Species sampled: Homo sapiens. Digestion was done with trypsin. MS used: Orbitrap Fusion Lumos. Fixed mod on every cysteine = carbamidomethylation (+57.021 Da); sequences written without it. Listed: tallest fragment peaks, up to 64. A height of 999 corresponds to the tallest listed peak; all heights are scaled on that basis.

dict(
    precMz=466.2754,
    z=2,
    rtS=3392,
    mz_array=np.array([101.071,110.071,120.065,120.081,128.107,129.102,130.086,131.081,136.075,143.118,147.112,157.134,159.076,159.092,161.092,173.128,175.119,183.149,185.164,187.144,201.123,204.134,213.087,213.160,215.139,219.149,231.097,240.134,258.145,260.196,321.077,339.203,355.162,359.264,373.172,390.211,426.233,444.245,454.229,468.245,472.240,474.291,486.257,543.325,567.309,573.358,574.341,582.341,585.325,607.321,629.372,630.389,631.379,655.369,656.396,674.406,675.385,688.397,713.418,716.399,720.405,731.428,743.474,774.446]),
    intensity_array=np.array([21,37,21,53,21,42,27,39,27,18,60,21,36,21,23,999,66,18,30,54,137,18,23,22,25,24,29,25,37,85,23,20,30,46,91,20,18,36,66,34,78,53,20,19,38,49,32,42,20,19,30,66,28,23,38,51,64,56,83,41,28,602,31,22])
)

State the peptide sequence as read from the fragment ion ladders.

The precursor, m/z 466.2754 with charge state 2+, has neutral mass 930.536 Da.

y ions read from the C-terminal end; the starting point is water plus a proton (19.018):
y1 147.112: +128.094 = K
y2 260.196: +113.084 = L/I
y3 359.264: +99.068 = V
y4 474.291: +115.027 = D
y5 573.358: +99.067 = V
y6 674.406: +101.048 = T
y7 731.428: +57.022 = G
Step from the final y ion to the whole peptide (MH+): 200.12 = a gap that may be L/I + S, or T + V (this step gives no order)

b series | from N-terminus | start H+ (1.007):
b2 201.123: +200.116 = a gap that may be L/I + S, or T + V (this step gives no order)
b3 258.145: +57.022 = G

Sequence with mass gaps: {200.116}GTVDVLK. Any L could be I.

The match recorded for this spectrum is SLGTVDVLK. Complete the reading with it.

SL accounts for the 200.116 gap (calc. 200.116).
The whole peptide comes to 930.539 Da, against 930.536 measured.

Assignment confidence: firm
Peak labels:
ion	m/z
y1	147.112
y2	260.196
y3	359.264
y4	474.291
y5	573.358
y6	674.406
y7	731.428
b2	201.123
b3	258.145
y1-H2O	129.102
y1-NH3	130.086
y6-H2O	656.396
y7-H2O	713.418
b3-H2O	240.134
a2	173.128
internal GT-CO	131.081
internal GT	159.076
internal VL-CO	185.164
internal VL	213.160
internal GTVD	373.172